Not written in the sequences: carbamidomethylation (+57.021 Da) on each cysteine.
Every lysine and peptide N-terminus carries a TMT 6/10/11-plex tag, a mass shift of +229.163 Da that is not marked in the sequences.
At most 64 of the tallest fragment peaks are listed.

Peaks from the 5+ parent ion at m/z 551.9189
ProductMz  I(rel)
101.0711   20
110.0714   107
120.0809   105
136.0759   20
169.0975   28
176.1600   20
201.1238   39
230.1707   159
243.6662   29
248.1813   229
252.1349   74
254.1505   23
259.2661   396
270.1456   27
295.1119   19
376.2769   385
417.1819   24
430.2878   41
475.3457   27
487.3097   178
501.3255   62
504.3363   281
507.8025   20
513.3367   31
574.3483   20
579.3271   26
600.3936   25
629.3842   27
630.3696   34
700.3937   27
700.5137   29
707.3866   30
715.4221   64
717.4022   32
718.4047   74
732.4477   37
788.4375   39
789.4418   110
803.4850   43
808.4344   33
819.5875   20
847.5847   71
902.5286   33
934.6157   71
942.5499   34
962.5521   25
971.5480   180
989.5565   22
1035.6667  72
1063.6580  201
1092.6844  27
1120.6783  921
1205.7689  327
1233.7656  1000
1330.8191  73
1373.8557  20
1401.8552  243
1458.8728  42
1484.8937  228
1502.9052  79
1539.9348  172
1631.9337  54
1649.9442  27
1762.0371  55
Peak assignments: 376.2769 (y1 +K), 504.3363 (y2 +Q), 732.4477 (y4 +DI), 803.4850 (y5 +A), 700.5137 (b2 +KI), 847.5847 (b3 +F), 934.6157 (b4 +S), 1063.6580 (b5 +E), 1120.6783 (b6 +G), 1233.7656 (b7 +L), 1330.8191 (b8 +P), 1401.8552 (b9 +A), 1502.9052 (b10 +T), 1649.9442 (b11 +M(+15.99)), 487.3097 (y2-NH3), 600.3936 (y3-NH3), 715.4221 (y4-NH3), 942.5499 (y7-NH3), 1484.8937 (b10-H2O), 1631.9337 (b11-H2O), 819.5875 (a3), 1035.6667 (a5), 1092.6844 (a6), 1205.7689 (a7), 1373.8557 (a9), 169.0975 (int. PA), 252.1349 (int. PAT-H2O), 270.1456 (int. PAT), 295.1119 (int. M(+15.99)F), 417.1819 (int. PATM(+15.99)), 101.0711 (immonium Q), 120.0809 (immonium F), 230.1707 (intact tag)
Ranking:
1) KIFSEGLPATM(+15.99)FGVADIQK (high, 99%)
Modified residues: oxidation on M11
Bonds covered: 14 of 18
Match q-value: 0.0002
Species: Bacillus subtilis
Precursor neutral mass: 2754.558 Da
Residues whose order the peaks leave open: K1-I2, F12-V14, D16-I17

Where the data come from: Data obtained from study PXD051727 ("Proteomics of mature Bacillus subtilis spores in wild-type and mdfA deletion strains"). The sample is from Bacillus subtilis PY79. Proteolysis was carried out with trypsin. The data come from Orbitrap Fusion.